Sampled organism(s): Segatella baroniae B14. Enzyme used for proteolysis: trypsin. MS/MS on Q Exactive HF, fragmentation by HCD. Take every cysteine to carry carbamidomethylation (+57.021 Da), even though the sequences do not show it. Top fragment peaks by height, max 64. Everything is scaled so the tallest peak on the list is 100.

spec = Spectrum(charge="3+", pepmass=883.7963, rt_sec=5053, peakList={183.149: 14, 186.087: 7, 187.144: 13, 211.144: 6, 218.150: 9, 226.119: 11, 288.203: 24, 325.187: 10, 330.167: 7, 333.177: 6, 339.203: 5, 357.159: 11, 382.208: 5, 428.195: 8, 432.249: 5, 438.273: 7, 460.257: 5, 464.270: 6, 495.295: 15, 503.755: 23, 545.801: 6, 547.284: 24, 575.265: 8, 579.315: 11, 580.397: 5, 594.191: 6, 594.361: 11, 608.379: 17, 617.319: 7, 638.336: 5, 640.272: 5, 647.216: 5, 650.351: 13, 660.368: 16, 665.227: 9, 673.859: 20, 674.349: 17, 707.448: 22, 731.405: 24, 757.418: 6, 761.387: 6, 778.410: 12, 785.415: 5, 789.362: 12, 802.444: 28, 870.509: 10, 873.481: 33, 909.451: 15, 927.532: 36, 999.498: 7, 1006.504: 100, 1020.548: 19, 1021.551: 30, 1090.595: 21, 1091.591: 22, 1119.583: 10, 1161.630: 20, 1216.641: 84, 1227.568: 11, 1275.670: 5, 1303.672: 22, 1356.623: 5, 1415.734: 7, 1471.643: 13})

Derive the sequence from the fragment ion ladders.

Given a precursor m/z of 883.7963 and a charge of 3+, the neutral mass equals 2648.367 Da.

The y ladder begins at 19.018 (water plus a proton) and is read from the C-terminus:
y2 218.150: +199.132 = possibly A + K (order not shown)
y3 333.177: +115.027 = D
y4 432.249: +99.072 = V
y5 579.315: +147.066 = F
y6 650.351: +71.036 = A
y7 778.410: +128.059 = Q
y8 909.451: +131.041 = M
y9 1006.504: +97.053 = P
y10 1119.583: +113.079 = L/I
y11 1216.641: +97.058 = P
y12 1303.672: +87.031 = S
From the last y ion up to MH+: 1345.70 = unidentified residues

b series, reading in from the N-terminus, initial value a proton (1.007):
b2 211.144: +210.137 = possibly L/I + P (order not shown)
b3 339.203: +128.059 = Q
b4 438.273: +99.070 = V
b5 495.295: +57.022 = G
b6 608.379: +113.084 = L/I
b7 707.448: +99.069 = V
b8 870.509: +163.061 = Y
b9 927.532: +57.023 = G
b10 1090.595: +163.063 = Y
b11 1161.630: +71.035 = A
b12 1275.670: +114.040 = N

The complement of y 1303.672 lies 71.04 from b 1275.670: A

Result: (210.137 Da)QVGLVYGYANASPLPMQAFVD(199.132 Da), incomplete where a mass is shown. I and L are not distinguished.

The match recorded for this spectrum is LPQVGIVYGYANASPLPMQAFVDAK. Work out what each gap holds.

- LP: calculated 210.137, observed 210.137
- AK: calculated 199.132, observed 199.132
Calculated mass 2648.367 Da; observed 2648.367 Da.

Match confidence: 95%
Alternative assignments: PLQVGIVYGYANASPLPMQAFVDAK, 5%
Fragment matches for the first candidate:
218.150 → y2
333.177 → y3
432.249 → y4
579.315 → y5
650.351 → y6
778.410 → y7
909.451 → y8
1006.504 → y9
503.755 → y9++
1119.583 → y10
1216.641 → y11
1303.672 → y12
211.144 → b2
339.203 → b3
438.273 → b4
495.295 → b5
608.379 → b6
707.448 → b7
870.509 → b8
927.532 → b9
1090.595 → b10
1161.630 → b11
1275.670 → b12
761.387 → y7-NH3
1415.734 → b14-H2O
183.149 → a2
186.087 → AN internal
226.119 → PQ internal
325.187 → PQV internal
357.159 → PMQ internal
382.208 → PQVG internal
428.195 → PMQA internal
575.265 → PMQAF internal
594.361 → PQVGIV internal
638.336 → PLPMQA internal
1091.591 → b10 13C